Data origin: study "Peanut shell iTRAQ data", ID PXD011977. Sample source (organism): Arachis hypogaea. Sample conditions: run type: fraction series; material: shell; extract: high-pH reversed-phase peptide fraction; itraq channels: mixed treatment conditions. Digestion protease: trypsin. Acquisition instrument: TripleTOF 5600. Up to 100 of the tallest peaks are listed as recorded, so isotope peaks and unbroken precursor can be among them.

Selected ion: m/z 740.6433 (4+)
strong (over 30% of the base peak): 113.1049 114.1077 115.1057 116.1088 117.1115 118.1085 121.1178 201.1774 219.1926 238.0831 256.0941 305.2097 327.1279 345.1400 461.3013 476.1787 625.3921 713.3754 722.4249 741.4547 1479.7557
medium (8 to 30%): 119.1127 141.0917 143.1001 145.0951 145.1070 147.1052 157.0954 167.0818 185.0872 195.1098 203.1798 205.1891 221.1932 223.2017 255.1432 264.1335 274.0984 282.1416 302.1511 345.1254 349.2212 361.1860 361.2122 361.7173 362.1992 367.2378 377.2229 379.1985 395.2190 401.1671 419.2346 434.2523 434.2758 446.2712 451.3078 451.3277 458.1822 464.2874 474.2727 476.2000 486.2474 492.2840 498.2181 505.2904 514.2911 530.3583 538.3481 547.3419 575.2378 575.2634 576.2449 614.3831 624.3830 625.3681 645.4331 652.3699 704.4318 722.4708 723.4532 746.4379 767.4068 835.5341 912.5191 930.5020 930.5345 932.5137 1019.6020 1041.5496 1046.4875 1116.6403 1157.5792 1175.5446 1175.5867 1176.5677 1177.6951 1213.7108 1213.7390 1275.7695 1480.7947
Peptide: [Acetyl]-GSSAMVLEPK[iTRAQ8plex]PSSEPPPSLPSSK[iTRAQ8plex]
Confidence: 0.90
PTMs: acetylation on the N-terminus, an iTRAQ 8-plex tag on K10 and an iTRAQ 8-plex tag on K23
Molecular formula: C116[13C]14H215N31[15N]2O42S
Theoretical neutral mass: 2958.5833 Da
Matched intensity: 46%
Bonds covered: 11 of 22
From protein: 26S proteasome regulatory subunit 6B homolog (Ahy_A01g003134, A0A445ESM3)
Location: 2-24
Organism: Arachis hypogaea
Order not shown by the fragments: G1-S3, L7-E14, P17-S18, S22-K23
What each peak is:
538.35 y2
625.39 y3
722.42 y4
361.72 y4++
835.53 y5
1019.60 y7
1116.64 y8
1213.71 y9
274.10 b3
345.14 b4
476.18 b5
575.24 b6
704.43 y4-H2O
256.09 b3-H2O
327.13 b4-H2O
713.38 b11-H2O++
264.13 internal PPS-H2O
282.14 internal PPS
302.15 internal AMV
379.20 internal PPPS
401.17 internal PSSE
492.28 internal PPPSL
498.22 internal PSSEP
305.21 intact tag
113.10 reporter ion
114.11 reporter ion
115.11 reporter ion
116.11 reporter ion
117.11 reporter ion
118.11 reporter ion
119.11 reporter ion
121.12 reporter ion